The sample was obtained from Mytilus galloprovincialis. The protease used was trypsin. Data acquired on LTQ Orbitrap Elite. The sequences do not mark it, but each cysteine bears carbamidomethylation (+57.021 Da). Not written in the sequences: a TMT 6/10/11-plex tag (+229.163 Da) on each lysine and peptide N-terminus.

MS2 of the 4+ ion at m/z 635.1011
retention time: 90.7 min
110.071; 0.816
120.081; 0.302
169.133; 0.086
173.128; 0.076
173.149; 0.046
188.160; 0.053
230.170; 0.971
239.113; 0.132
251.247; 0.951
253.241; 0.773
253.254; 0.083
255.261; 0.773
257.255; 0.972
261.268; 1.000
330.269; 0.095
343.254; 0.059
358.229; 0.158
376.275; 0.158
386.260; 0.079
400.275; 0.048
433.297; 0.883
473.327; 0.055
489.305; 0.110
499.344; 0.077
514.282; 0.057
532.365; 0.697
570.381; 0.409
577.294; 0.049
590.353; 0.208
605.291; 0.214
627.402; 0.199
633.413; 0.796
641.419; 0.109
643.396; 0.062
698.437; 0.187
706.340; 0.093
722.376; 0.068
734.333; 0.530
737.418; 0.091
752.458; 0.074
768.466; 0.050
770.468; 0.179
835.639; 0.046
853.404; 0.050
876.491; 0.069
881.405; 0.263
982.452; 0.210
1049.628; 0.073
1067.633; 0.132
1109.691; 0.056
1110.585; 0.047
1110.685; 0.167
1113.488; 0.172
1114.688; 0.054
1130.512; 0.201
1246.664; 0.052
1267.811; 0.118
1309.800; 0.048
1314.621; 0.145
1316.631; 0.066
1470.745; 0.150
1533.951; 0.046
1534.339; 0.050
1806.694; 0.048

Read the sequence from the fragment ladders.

In neutral form, the 4+ precursor at m/z 635.1011 has a mass of 2536.375 Da.

y series, read from the C-terminus, beginning at water plus a proton (19.018):
y1 376.275: +357.257 = K(+229.16)
y2 433.297: +57.022 = G
y3 532.365: +99.068 = V
y4 633.413: +101.048 = T
y5 770.468: +137.055 = H
y(n) 1067.633: +297.165 = a stretch of undetermined residues
From the last y ion to the intact peptide (MH+): 1469.75 = a stretch of undetermined residues

b fragments, read from the N-terminus, starting with one proton (1.007):
b1 358.229: +357.222 = Q with the terminal +229.16
b3 605.291: +247.062 = a gap that may be C(+57.02) + S (this step gives no order)
b4 734.333: +129.042 = E
b5 881.405: +147.072 = F
b6 982.452: +101.047 = T
b7 1113.488: +131.036 = M
b8 1470.745: +357.257 = K(+229.16)

That gives Q<247.062>EFTMK<297.165>HTVGK; these steps do not settle the rest.

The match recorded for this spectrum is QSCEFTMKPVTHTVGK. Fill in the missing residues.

247.062: SC(+57.02), 247.063 by calculation
297.165: PVT, 297.169 by calculation
The peptide's calculated mass is 2536.375 Da.

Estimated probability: 99%
Assignments:
ion	m/z
immonium H	110.071
immonium F	120.081
whole tag	230.170
b1	358.229
y1	376.275
y2	433.297
y3	532.365
a3	577.294
int. TMK	590.353
b3	605.291
y4	633.413
a4	706.340
b4	734.333
int. FTMK	737.418
y5-H2O	752.458
y5	770.468
a5	853.404
b5	881.405
b6	982.452
y8-H2O	1049.628
y8	1067.633
b7	1113.488
b8	1470.745